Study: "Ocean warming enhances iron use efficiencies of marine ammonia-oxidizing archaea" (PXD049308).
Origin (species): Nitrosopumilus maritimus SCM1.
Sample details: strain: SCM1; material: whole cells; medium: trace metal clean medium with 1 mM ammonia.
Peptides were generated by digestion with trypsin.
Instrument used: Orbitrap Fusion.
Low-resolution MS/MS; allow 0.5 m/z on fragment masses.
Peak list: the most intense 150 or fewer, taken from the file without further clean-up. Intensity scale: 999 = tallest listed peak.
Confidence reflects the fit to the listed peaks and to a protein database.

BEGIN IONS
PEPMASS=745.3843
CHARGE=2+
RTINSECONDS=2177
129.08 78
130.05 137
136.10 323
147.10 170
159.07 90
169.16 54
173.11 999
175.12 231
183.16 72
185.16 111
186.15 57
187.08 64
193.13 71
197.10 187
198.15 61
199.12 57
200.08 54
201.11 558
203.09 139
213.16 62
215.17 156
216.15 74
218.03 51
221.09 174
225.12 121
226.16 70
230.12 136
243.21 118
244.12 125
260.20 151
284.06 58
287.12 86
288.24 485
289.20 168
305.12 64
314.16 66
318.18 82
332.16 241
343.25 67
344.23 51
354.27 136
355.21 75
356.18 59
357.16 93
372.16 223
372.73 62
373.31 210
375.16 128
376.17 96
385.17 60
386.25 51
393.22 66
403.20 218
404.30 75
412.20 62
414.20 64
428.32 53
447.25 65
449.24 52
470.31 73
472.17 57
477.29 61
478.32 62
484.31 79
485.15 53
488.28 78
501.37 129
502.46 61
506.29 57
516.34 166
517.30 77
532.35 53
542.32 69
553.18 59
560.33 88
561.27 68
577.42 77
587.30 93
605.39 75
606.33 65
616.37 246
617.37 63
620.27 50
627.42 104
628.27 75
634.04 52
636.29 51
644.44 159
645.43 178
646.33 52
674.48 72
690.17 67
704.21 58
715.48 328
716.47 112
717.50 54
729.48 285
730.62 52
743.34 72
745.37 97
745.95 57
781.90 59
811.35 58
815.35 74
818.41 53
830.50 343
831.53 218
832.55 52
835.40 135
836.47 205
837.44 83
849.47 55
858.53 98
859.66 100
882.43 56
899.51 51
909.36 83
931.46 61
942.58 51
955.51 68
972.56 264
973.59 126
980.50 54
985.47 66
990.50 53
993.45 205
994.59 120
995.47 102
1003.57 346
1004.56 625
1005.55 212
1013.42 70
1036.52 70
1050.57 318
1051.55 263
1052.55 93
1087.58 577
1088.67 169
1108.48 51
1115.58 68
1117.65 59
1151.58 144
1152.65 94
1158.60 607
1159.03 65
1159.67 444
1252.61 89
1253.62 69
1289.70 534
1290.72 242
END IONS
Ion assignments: 147.10: y1 +K; 260.20: y2 +I; 373.31: y3 +L; 501.37: y4 +Q; 616.37: y5 +D; 729.48: y6 +I; 858.53: y7 +E; 972.56: y8 +N; 1087.58: y9 +D; 1158.60: y10 +A; 1289.70: y11 +M; 645.43: y11²⁺; 201.11: b2 +SI; 332.16: b3 +M; 403.20: b4 +A; 129.08: y1-H2O; 130.05: y1-NH3; 243.21: y2-NH3; 484.31: y4-NH3; 955.51: y8-NH3; 183.16: b2-H2O; 314.16: b3-H2O; 385.17: b4-H2O; 743.34: b7-H2O; 173.11: a2; 375.16: a4; 404.30: b4 iso1; 617.37: y5 iso1; 730.62: y6 iso1; 973.59: y8 iso1; 1088.67: y9 iso1; 1290.72: y11 iso1
Sequences that fit:
#1 SIMADNEIDQLIK, 99%
Calculated monoisotopic mass: 1488.7494 Da
Share of listed intensity explained: 35%
Bond coverage: 11 of 12
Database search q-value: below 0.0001
Precursor neutral mass: 1488.754 Da